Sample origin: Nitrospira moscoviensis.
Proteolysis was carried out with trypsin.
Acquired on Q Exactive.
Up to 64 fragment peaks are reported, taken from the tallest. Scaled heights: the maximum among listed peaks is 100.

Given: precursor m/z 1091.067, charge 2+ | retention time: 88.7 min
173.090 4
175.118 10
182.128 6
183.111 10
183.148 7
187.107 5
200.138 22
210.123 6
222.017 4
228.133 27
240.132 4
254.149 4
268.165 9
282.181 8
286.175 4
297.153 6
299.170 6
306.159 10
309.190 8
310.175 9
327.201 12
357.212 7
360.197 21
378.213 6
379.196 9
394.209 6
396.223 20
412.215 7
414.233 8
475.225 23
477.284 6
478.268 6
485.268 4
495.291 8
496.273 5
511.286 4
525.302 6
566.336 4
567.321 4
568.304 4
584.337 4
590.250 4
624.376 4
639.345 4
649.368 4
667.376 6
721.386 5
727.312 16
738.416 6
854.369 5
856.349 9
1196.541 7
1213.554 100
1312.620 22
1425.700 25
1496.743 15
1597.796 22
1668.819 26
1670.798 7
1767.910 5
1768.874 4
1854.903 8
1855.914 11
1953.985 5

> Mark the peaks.
y1 = 175.118, y3 = 360.197, y4 = 475.225, y5 = 590.250, y6 = 727.312, y7 = 856.349, y10 = 1213.554, y11 = 1312.620, y12 = 1425.700, y13 = 1496.743, y14 = 1597.796, y15 = 1668.819, y16 = 1767.910, y17 = 1854.903, y18 = 1953.985, b2 = 228.133, b3 = 327.201, b4 = 414.233, b6 = 584.337, b2-H2O = 210.123, b3-H2O = 309.190, b3-NH3 = 310.175, b4-H2O = 396.223, b5-H2O = 495.291, b5-NH3 = 496.273, b7-H2O = 667.376, b8-H2O = 738.416, a2 = 200.138, int AT = 173.090, int VS = 187.107, int VVS-H2O = 268.165, int VVS = 286.175, int VSVA = 357.212, y17 isotope = 1855.914

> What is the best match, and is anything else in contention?
QVVSVATALVPFLEHDDANR, very high